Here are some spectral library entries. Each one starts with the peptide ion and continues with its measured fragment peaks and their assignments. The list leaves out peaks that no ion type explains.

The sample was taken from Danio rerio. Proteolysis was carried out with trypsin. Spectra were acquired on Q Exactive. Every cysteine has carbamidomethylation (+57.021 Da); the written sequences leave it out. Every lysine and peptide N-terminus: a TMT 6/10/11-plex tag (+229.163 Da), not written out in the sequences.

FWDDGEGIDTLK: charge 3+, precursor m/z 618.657
* 120.081(17%) immonium F
* 230.170(80%) cleaved tag
* 349.245(16%) a(1)
* 376.277(100%) y(1)
* 489.361(38%) y(2)
* 705.437(17%) y(4)
* 793.374(43%) b(4)
* 850.392(18%) b(5)
* 979.436(17%) b(6)
* 1036.459(20%) b(7)
Probability: 99%

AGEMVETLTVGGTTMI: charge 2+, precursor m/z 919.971
* 465.235(13%) y(4)
* 487.271(15%) b(3)
* 618.310(63%) b(4)
* 717.381(68%) b(5)
* 846.422(100%) b(6)
* 929.460(32%) b(7)-H2O
* 947.471(59%) b(7)
* 1042.541(12%) b(8)-H2O
* 1060.555(12%) b(8)
* 1143.590(48%) b(9)-H2O
* 1161.600(13%) b(9)
Probability: 99%

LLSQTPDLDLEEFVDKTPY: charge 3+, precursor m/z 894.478
* 120.081(26%) immonium F
* 213.087(15%) int PD
* 230.171(100%) cleaved tag
* 279.134(61%) y(2)
* 326.172(11%) int PDL
* 343.255(9%) b(1)
* 441.198(45%) int PDLD
* 456.340(34%) b(2)
* 473.291(15%) int DK
* 543.371(29%) b(3)
* 643.437(12%) a(4)
* 653.422(9%) b(4)-H2O
* 671.430(37%) b(4)
* 744.483(9%) a(5)
* 772.476(100%) b(5)
* 852.468(10%) y(5)
* 984.556(33%) b(7)
* 1212.672(25%) b(9)
* 1213.672(33%) b(9)+i
Probability: 99%